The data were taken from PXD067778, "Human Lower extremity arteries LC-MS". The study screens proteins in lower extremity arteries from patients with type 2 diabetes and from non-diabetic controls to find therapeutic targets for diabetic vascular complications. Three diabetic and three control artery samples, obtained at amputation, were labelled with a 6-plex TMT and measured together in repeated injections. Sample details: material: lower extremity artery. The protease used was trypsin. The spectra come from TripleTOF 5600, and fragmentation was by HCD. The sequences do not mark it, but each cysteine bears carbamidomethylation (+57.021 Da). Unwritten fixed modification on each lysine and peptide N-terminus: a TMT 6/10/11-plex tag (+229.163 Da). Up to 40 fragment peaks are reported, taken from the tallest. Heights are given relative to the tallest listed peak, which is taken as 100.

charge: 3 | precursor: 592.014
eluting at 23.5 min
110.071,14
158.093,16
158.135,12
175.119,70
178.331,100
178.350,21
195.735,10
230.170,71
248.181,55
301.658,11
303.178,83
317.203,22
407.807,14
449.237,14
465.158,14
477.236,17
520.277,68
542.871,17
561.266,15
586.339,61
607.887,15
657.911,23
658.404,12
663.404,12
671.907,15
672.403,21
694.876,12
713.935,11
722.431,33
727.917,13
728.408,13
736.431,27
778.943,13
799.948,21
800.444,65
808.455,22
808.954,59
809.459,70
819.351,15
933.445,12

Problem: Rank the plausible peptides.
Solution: {"RKVLEEEEQR": "99%"}

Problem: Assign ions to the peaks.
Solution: {"303.178": "y2", "230.170": "tag ion", "175.119": "y1", "586.339": "precursor-NH3^3+", "736.431": "b8^2+", "542.871": "b5^2+", "158.093": "y1-NH3", "671.907": "b7^2+", "561.266": "y4", "819.351": "y6", "727.917": "b8-NH3^2+", "663.404": "b7-NH3^2+", "694.876": "y9^2+"}